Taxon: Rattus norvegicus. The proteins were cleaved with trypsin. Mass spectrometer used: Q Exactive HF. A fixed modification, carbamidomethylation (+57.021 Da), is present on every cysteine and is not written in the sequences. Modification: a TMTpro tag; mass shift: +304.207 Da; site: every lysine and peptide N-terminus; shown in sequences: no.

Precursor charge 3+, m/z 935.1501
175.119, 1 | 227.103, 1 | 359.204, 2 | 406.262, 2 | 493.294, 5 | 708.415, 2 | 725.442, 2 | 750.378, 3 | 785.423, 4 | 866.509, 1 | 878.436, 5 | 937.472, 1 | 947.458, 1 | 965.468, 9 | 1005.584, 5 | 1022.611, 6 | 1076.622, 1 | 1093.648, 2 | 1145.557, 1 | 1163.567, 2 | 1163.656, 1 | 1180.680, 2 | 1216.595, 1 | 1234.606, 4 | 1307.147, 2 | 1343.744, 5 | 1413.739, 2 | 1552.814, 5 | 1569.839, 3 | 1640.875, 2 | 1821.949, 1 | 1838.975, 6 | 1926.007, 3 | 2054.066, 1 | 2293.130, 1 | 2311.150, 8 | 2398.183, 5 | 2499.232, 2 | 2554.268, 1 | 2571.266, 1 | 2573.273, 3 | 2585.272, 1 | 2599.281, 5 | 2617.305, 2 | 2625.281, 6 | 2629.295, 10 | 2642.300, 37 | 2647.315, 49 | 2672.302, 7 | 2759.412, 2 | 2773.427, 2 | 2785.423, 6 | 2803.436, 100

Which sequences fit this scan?
TSPCQSPTAPEYSAPSLPIRPSR (prob. 99%)

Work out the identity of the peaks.
175.119: y(1)
359.204: y(3)
406.262: b(1)
493.294: b(2)
708.415: y(6)-NH3
725.442: y(6)
750.378: b(4)
785.423: y(14)^2+
878.436: b(5)
937.472: a(6)
947.458: b(6)-H2O
965.468: b(6)
1005.584: y(9)-NH3
1022.611: y(9)
1076.622: y(10)-NH3
1093.648: y(10)
1145.557: b(8)-H2O
1163.567: b(8)
1163.656: y(11)-NH3
1180.680: y(11)
1216.595: b(9)-H2O
1234.606: b(9)
1343.744: y(12)
1552.814: y(14)-NH3
1569.839: y(14)
1640.875: y(15)
1821.949: y(17)-NH3
1838.975: y(17)
1926.007: y(18)
2054.066: y(19)
2293.130: y(21)-H2O
2311.150: y(21)
2398.183: y(22)
2803.436: precursor

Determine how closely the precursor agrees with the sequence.
Since the calculated m/z is 935.1504, the error works out to -0.4 ppm.

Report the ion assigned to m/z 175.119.
The ion at m/z 175.119 is y(1), corresponding to the last residue (R), charge 1+.